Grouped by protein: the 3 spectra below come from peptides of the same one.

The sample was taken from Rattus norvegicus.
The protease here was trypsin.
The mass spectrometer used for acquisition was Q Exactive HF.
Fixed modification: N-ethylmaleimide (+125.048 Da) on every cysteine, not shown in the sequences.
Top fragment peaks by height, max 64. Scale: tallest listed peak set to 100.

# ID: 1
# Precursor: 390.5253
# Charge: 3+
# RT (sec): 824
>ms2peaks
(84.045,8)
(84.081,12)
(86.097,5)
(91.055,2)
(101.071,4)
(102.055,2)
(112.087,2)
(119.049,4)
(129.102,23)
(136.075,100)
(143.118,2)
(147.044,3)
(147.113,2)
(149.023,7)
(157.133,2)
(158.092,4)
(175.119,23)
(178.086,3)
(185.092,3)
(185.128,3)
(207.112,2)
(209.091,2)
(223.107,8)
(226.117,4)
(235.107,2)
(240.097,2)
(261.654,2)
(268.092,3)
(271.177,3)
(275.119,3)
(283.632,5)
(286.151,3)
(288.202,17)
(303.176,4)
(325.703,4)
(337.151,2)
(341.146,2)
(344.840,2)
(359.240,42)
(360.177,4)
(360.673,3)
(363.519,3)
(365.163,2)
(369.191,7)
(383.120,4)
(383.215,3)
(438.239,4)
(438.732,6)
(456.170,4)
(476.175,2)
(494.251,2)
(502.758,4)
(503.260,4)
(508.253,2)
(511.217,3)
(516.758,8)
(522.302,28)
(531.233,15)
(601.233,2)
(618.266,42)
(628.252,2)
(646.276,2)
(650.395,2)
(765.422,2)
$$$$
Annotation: 175.12 is y1; 288.20 is y2; 359.24 is y3; 522.30 is y4; 261.65 is y4^2; 650.40 is y5; 325.70 is y5^2; 765.42 is y6; 383.22 is y6^2; 158.09 is y1-17; 271.18 is y2-17; 438.24 is y7-18^2; 438.73 is y7-17^2; 502.76 is y8-18^2; 341.15 is b3-64; 456.17 is b4-64; 369.19 is p-64^3; 157.13 is int. AL-28; 185.13 is int. AL; 207.11 is int. YA-28; 235.11 is int. YA; 84.05 is immonium E-18; 84.08 is immonium K-17; 86.10 is immonium L/I; 101.07 is immonium Q; 102.06 is immonium E; 112.09 is immonium R-17; 136.08 is immonium Y; 503.26 is y8-18^2 M+1
Candidate: M(+15.99)EQDKYALR (confidence 0.99)

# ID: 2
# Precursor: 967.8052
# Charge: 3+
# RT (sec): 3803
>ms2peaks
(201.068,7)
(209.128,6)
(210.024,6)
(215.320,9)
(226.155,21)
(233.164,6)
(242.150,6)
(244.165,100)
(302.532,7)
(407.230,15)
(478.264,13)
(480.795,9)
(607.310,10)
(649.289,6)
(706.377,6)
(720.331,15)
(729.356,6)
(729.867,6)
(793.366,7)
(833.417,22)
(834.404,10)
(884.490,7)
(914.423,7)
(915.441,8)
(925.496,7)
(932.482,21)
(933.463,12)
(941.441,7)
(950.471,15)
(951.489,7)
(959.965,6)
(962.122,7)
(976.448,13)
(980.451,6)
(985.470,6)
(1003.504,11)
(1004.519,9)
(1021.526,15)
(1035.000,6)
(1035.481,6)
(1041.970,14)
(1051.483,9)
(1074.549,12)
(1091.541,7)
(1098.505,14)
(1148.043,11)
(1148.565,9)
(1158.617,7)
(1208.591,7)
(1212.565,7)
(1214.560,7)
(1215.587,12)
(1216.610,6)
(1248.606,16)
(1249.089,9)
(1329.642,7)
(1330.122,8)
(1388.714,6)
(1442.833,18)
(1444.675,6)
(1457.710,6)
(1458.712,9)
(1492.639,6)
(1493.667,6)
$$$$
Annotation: 244.17 is y2; 407.23 is y3; 478.26 is y4; 607.31 is y5; 706.38 is y6; 1021.53 is y9; 1158.62 is y10; 1457.71 is y14; 729.36 is y14^2; 914.42 is y17^2; 985.47 is y19^2; 1035.00 is y20^2; 1091.54 is y21^2; 1208.59 is y23^2; 649.29 is b6; 720.33 is b7; 833.42 is b8; 932.48 is b9; 1003.50 is b10; 1074.55 is b11; 1444.68 is b14; 976.45 is b20^2; 1041.97 is b21^2; 1098.51 is b22^2; 1148.04 is b23^2; 1212.57 is b24^2; 1329.64 is b26^2; 226.16 is y2-18; 933.46 is y8-17; 1004.52 is y9-17; 941.44 is y18-17^2; 915.44 is b9-17; 962.12 is p-17^3; 242.15 is int. VAA; 1458.71 is y14 M+1
Candidate: KDGGQYALVAACAAGGQGHAMIVEAYPK (confidence 0.99)

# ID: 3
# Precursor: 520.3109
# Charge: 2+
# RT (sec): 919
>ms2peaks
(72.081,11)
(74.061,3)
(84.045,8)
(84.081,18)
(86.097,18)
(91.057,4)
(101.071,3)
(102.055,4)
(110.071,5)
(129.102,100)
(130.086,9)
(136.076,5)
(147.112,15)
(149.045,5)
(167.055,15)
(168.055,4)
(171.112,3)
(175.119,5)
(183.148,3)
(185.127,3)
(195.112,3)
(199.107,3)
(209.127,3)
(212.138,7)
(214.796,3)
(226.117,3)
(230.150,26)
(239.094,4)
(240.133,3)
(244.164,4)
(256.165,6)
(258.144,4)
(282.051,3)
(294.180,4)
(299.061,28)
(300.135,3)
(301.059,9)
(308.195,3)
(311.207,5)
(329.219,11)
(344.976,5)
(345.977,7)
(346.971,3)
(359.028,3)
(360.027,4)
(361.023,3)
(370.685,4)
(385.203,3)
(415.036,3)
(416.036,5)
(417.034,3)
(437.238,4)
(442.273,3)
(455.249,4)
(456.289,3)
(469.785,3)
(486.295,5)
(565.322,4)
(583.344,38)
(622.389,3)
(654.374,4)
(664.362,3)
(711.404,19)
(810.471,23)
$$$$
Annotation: 147.11 is y1; 486.30 is y4; 583.34 is y5; 654.37 is y6; 711.40 is y7; 810.47 is y8; 469.79 is y9^2; 230.15 is b2; 329.22 is b3; 129.10 is y1-18; 130.09 is y1-17; 258.14 is y2-18; 212.14 is b2-18; 311.21 is b3-18; 74.06 is a1; 226.12 is int. GAP; 308.20 is int. PPL; 437.24 is int. PPLE; 72.08 is immonium V; 84.05 is immonium E-18; 84.08 is immonium K-17; 86.10 is immonium L/I; 102.06 is immonium E
Candidate: TKVGAPPLEK (confidence 0.99)

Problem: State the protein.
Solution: Trifunctional enzyme subunit beta, mitochondrial (Hadhb, Q60587).

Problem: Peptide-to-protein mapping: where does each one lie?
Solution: MEQDKYALR (240-248), TKVGAPPLEK (408-417), KDGGQYALVAACAAGGQGHAMIVEAYPK (448-475).

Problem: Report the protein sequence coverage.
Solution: 10% of the protein: 47 of 475 residues.